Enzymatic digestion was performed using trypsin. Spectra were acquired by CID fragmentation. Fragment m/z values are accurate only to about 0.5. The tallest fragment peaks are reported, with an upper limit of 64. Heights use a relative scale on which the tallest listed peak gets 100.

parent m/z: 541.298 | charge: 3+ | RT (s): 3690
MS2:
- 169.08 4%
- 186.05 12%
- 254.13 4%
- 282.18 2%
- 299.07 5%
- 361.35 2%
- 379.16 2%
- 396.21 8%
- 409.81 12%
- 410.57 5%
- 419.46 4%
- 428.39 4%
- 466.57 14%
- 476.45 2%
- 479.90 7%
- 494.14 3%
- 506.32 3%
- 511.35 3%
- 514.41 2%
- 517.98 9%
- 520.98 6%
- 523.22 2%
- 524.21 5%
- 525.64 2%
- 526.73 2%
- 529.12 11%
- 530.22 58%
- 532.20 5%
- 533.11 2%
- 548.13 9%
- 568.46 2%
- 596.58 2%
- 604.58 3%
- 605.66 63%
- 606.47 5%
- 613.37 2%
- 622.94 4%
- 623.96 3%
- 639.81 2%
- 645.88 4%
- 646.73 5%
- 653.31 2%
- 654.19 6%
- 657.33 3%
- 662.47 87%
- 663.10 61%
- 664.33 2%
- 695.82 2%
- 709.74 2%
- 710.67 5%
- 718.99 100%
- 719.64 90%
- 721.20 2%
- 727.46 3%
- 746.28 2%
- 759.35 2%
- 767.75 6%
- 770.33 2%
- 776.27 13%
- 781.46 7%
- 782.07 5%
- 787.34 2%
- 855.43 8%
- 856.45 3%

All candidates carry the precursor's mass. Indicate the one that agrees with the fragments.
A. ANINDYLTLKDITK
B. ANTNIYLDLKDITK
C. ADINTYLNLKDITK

The answer is A. Ion matches (b and y): 12 for A, 7 for B and 4 for C.

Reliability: almost certain
Assigned peaks: 361.35 y3 +ITK, 409.81 y7^2+, 466.57 y8^2+ +L, 548.13 y9^2+ +Y, 605.66 y10^2+ +D, 662.47 y11^2+ +N, 718.99 y12^2+ +I, 776.27 y13^2+ +N, 517.98 y13^3+, 186.05 b2 +AN, 299.07 b3 +I, 169.08 b2-NH3, 396.21 b4-NH3